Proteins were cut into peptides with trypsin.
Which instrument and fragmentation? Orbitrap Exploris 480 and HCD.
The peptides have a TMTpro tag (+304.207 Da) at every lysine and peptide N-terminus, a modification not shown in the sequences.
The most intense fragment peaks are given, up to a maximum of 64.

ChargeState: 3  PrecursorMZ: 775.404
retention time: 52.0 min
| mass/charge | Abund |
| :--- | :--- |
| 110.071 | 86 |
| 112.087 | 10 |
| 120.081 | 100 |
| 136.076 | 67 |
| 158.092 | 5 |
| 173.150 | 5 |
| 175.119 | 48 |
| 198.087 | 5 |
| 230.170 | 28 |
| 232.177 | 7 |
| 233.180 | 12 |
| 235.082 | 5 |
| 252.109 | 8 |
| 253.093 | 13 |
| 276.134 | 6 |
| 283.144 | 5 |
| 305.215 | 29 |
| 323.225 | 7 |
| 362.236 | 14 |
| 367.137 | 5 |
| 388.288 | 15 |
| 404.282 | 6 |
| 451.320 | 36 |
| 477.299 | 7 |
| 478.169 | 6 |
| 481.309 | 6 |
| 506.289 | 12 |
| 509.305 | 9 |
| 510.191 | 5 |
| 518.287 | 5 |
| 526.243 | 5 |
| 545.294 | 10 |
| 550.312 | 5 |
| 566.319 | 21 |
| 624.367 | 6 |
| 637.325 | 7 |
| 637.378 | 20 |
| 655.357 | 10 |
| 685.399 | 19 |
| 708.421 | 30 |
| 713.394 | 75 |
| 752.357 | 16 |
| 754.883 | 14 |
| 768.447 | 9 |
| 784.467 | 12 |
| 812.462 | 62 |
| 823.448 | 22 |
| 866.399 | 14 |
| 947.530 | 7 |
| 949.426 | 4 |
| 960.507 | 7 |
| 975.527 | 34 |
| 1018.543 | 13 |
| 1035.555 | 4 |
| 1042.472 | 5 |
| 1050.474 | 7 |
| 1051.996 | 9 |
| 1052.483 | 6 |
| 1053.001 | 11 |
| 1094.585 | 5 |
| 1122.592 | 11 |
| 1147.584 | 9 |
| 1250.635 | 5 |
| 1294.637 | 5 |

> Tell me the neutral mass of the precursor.
2323.190 Da [(m/z − 1.00728) × 3].

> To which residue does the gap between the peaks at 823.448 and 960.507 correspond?
The difference is 137.059, which corresponds to histidine (H), residue mass 137.059.

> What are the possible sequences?
GFGFVYFQNHDAADK
Conf.: 0.99
Other contenders: none found

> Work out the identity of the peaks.
imm F at 120.081; imm H at 110.071; b(4) at 713.394; imm Y at 136.076; b(5) at 812.462; y(1) at 451.320; b(6) at 975.527; y(4) at 708.421; cleaved tag at 305.215; y(5) at 823.448; y(3) at 637.378; a(4) at 685.399; b(1) at 362.236; internal HD at 253.093; a(5) at 784.467; b(7) at 1122.592; b(2) at 509.305; internal NH at 252.109; y(6) at 960.507; a(6) at 947.530; internal FQ at 276.134; a(2) at 481.309; internal NHD at 367.137

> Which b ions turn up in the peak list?
b1, b2, b4, b5, b6 and b7.

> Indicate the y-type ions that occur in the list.
y1, y3, y4, y5 and y6.

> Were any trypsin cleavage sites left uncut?
Zero.